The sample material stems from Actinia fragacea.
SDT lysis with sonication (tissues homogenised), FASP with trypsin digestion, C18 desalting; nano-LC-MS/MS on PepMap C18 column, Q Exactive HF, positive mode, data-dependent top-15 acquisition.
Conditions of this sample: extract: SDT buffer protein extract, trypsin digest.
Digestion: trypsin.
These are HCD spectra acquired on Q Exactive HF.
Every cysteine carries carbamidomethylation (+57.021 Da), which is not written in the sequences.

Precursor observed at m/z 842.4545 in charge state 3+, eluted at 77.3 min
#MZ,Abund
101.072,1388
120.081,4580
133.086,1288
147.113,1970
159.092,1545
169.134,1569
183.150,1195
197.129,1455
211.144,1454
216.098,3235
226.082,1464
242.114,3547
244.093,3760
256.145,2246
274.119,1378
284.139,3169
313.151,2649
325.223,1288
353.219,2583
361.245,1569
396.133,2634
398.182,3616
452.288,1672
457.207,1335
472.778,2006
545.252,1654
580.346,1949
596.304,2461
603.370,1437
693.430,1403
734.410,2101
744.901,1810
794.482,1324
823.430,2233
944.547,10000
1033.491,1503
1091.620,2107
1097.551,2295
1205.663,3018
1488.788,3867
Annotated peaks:
120.081 F immonium
147.113 y1
159.092 W immonium
169.134 int PV-CO
183.150 int PL-CO
197.129 int PV
211.144 int PL
216.098 a2
226.082 b2-H2O
244.093 b2
256.145 int PW-CO
284.139 int PW
313.151 a3
353.219 int PVGV
361.245 y3
398.182 int PWN
452.288 int PVGVV
472.778 y8 2+
545.252 int PWNF
596.304 b6
603.370 y5
734.410 y6
744.901 y12 2+
823.430 b9
944.547 y8
1091.620 y9
1205.663 y10
1488.788 y12
Plausible peptides:
#1 NEPVGVVGAITPWNFPLMLETLK (secure)
Modifications: none
Chemical formula: C118H185N27O32S
Calculated monoisotopic mass: 2524.3400 Da
Explained intensity: 77%
Bond coverage: 11 of 22
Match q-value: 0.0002
Observed mass: 2524.342 Da
Order not shown by the fragments: N1-E2, P3-V6, V7-A9, I10-T11, P12-W13, P16-L17, L19-E20, T21-L22